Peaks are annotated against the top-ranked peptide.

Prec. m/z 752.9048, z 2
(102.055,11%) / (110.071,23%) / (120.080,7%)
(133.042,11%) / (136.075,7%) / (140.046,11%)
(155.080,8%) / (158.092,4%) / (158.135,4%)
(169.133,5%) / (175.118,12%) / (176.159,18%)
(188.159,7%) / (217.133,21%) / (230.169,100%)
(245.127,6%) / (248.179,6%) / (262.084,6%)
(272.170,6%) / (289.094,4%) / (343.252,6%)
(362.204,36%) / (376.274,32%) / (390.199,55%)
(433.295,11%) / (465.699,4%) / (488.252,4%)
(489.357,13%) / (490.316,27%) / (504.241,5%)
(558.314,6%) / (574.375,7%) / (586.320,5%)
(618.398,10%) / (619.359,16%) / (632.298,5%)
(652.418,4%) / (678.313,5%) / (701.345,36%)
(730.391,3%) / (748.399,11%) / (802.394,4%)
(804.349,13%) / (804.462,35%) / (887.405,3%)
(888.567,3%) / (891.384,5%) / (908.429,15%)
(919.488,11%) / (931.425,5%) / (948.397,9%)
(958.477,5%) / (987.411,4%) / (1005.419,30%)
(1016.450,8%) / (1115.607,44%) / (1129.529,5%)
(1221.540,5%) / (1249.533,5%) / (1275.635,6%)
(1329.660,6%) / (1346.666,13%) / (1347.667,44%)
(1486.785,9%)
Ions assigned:
  376.274 y1+ +K(+229.16)
  489.357 y2+ +L
  618.398 y3+ +E
  804.462 y5+ +GE
  919.488 y6+ +D
  1115.607 y8+ +PV
  390.199 b1+ +(+229.16)-C(+57.02)
  586.320 b3+ +PV
  701.345 b4+ +D
  887.405 b6+ +GE
  1016.450 b7+ +E
  1129.529 b8+ +L
  362.204 a1+
  102.055 immonium E
  133.042 immonium C(cam)
  230.169 tag ion
Possible peptides:
  (+229.16)-C(+57.02)PVDGEELK(+229.16) (0.99)
Formula: C59[13C]8H111N13[15N]2O21S | Mass error: -3.9 ppm | Taxon: Nematostella vectensis | Neutral mass: 1503.795 Da

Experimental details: The biological material was derived from Nematostella vectensis. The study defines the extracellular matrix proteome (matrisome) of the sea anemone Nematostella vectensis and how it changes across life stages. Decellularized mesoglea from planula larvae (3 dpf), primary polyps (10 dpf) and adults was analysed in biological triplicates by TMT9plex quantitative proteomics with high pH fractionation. The sample: material: decellularized mesoglea (extracellular matrix). Proteolysis was carried out with trypsin. What were the spectra measured on? Q Exactive.